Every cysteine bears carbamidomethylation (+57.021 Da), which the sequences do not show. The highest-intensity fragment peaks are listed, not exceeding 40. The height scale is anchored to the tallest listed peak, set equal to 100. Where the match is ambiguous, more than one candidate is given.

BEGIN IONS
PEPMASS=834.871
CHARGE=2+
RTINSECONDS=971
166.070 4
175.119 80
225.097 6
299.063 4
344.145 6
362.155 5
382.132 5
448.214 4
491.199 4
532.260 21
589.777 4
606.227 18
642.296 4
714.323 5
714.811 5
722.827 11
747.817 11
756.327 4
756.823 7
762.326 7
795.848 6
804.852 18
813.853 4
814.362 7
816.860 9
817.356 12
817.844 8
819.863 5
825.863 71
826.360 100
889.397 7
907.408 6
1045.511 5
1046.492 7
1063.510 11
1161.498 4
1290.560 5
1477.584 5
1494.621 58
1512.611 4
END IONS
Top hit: SHHEDRAGHGHSADR - near certain
Modifications: none | Monoisotopic mass: 1667.7261 Da | Intensity explained: 81% | Backbone bonds with an ion: 8 of 14 | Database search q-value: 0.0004 | Protein: Filaggrin (FLG, P20930) | Residues: 3256-3270 | Species: Homo sapiens | Residues whose order the peaks leave open: S1-H2, A7-H9, G10-H11, S12-D14
Labelled peaks: 175.119 (y1+); 225.097 (b2+); 344.145 (b3-H2O+); 362.155 (b3+); 382.132 (int HED); 448.214 (y4+); 491.199 (b4+); 532.260 (y10++); 589.777 (y11++); 606.227 (b5+); 642.296 (y6+); 722.827 (y13++); 747.817 (b14++); 762.326 (b6+); 825.863 (precursor-H2O++); 826.360 (precursor-NH3++); 889.397 (y9-H2O+); 907.408 (y9+); 1045.511 (y10-H2O+); 1046.492 (y10-NH3+); 1063.510 (y10+); 1290.560 (b12-H2O+); 1477.584 (b14-NH3+); 1494.621 (b14+)

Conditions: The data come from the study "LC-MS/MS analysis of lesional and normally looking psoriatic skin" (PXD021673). The sample material stems from Homo sapiens. The proteins had been digested by trypsin. How were the spectra acquired? On Q Exactive, using HCD.